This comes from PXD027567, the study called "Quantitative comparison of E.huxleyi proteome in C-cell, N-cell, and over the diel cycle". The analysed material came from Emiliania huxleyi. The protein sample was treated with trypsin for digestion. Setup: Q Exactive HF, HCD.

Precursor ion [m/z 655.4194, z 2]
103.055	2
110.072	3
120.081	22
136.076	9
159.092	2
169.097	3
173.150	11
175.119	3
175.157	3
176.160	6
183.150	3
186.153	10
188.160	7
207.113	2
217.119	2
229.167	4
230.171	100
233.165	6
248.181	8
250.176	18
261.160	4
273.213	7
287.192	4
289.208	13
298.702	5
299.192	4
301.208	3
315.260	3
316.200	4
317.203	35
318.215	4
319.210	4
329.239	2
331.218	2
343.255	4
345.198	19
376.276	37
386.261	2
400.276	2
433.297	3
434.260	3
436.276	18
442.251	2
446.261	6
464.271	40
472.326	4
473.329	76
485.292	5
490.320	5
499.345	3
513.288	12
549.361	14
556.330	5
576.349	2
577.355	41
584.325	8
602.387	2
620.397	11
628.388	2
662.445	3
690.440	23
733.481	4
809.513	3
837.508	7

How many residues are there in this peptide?
Peptide length = 7 residues.

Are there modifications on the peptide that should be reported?
Yes, it bears a TMT 6/10/11-plex tag on the N-terminus and a TMT 6/10/11-plex tag on K7.

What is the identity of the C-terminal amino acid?
Lysine (K).

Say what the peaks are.
376.28: y1 +K[TMT6plex]; 473.33: y2 +P; 620.40: y3 +F; 733.48: y4 +L; 317.20: b1 +[TMT6plex]-S; 464.27: b2 +F; 577.36: b3 +I; 690.44: b4 +L; 837.51: b5 +F; 602.39: y3-H2O; 446.26: b2-H2O; 289.21: a1; 436.28: a2; 549.36: a3; 662.45: a4; 809.51: a5; 233.17: internal-FI-CO; 261.16: internal-FI; 120.08: F immonium; 230.17: cleaved tag

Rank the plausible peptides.
  [TMT6plex]-SFILFPK[TMT6plex], probability 95%